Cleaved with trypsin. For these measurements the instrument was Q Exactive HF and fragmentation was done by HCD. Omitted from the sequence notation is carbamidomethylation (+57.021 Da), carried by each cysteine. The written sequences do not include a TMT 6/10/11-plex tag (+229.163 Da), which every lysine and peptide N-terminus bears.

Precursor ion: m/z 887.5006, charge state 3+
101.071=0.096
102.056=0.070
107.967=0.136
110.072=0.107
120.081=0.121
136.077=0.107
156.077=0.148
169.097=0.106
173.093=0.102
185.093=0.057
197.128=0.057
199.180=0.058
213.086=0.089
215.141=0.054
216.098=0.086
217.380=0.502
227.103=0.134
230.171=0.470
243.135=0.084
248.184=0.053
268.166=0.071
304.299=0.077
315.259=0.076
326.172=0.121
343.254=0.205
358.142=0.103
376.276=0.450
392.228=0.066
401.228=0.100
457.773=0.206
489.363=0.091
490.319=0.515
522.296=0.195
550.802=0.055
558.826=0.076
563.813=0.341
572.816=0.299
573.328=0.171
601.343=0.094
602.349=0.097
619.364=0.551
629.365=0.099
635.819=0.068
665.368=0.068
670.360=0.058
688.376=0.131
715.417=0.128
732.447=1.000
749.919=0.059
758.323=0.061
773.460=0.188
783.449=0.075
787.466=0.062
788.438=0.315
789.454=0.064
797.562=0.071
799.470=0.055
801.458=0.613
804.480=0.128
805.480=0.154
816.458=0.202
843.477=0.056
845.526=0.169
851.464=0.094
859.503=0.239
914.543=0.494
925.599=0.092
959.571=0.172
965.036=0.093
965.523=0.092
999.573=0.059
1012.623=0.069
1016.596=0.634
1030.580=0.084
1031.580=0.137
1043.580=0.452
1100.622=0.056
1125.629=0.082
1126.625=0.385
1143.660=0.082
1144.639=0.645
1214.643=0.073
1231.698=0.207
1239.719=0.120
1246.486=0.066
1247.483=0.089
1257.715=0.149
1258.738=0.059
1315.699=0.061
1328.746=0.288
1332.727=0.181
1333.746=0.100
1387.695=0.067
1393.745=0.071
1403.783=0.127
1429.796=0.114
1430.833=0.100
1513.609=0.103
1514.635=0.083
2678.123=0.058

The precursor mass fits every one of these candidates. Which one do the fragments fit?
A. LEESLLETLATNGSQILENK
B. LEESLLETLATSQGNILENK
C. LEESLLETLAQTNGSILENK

Which one? B, LEESLLETLATSQGNILENK.

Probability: 0.95
Matched peaks:
m/z 732.447: y4
m/z 1144.639: b8
m/z 1016.596: y7
m/z 801.458: b5
m/z 619.364: y3
m/z 490.319: y2
m/z 914.543: b6
m/z 230.171: whole tag
m/z 1043.580: b7
m/z 376.276: y1
m/z 1126.625: b8-H2O
m/z 1328.746: b10
m/z 1231.698: y9
m/z 343.254: b1
m/z 773.460: a5
m/z 1332.727: y10
m/z 959.571: y6
m/z 845.526: y5
m/z 1257.715: b9
m/z 688.376: b4
m/z 715.417: y4-NH3
m/z 1403.783: y11
m/z 1239.719: b9-H2O
m/z 1429.796: b11
m/z 173.093: int(AT)
m/z 101.071: imm(Q)
m/z 601.343: b3
m/z 216.098: int(SQ)
m/z 1030.580: y17++
m/z 243.135: int(LE)
m/z 315.259: a1
m/z 783.449: b5-H2O
m/z 1214.643: y9-NH3
m/z 102.056: imm(E)
m/z 1315.699: y10-NH3
m/z 749.919: y12-H2O++
m/z 999.573: y7-NH3
m/z 670.360: b4-H2O
m/z 197.128: int(TL-H2O)
m/z 215.141: int(TL)